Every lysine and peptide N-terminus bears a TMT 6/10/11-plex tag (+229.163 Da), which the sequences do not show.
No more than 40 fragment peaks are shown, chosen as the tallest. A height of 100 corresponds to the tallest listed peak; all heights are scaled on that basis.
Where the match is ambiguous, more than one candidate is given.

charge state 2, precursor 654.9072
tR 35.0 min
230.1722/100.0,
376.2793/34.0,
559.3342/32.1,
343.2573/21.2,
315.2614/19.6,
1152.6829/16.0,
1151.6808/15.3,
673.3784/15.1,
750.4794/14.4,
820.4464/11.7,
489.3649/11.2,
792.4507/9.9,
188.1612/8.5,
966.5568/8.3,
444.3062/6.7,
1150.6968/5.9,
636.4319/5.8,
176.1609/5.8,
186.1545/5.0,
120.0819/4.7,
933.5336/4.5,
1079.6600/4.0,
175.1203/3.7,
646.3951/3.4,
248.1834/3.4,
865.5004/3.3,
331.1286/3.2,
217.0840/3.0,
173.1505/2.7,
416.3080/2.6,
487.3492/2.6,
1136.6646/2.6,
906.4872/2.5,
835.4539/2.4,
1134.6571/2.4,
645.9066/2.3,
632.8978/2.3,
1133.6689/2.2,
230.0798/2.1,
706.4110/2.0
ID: LTDNFIK
P(correct): 0.98
Modifications: only the fixed ones | Error: +11.0 ppm | Bonds covered: 6 of 6 | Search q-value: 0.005 | Precursor neutral mass: 1307.800 Da
Assigned peaks:
230.1722/100.0 [whole tag],
376.2793/34.0 [y1],
559.3342/32.1 [b3],
343.2573/21.2 [b1],
315.2614/19.6 [a1],
1152.6829/16.0 [?],
1151.6808/15.3 [?],
673.3784/15.1 [b4],
750.4794/14.4 [y4],
820.4464/11.7 [b5],
489.3649/11.2 [y2],
792.4507/9.9 [a5],
188.1612/8.5 [?],
966.5568/8.3 [y6],
444.3062/6.7 [b2],
1150.6968/5.9 [?],
636.4319/5.8 [y3],
176.1609/5.8 [?],
186.1545/5.0 [?],
120.0819/4.7 [imm(F)],
933.5336/4.5 [b6],
1079.6600/4.0 [?],
175.1203/3.7 [?],
646.3951/3.4 [precursor-NH3²⁺],
248.1834/3.4 [?],
865.5004/3.3 [y5],
331.1286/3.2 [int. TDN],
217.0840/3.0 [int. TD],
173.1505/2.7 [?],
416.3080/2.6 [a2],
487.3492/2.6 [?],
1136.6646/2.6 [?],
906.4872/2.5 [?],
835.4539/2.4 [?],
1134.6571/2.4 [?],
645.9066/2.3 [precursor-H2O²⁺],
632.8978/2.3 [?],
1133.6689/2.2 [?],
230.0798/2.1 [int. DN],
706.4110/2.0 [?]

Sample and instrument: TMT-labelled peptides; LC-MS/MS with Top10 HCD, isolation window 2, stepped collision energy 45, 60 min gradient. Cleavage enzyme: trypsin. Fragmentation type: HCD.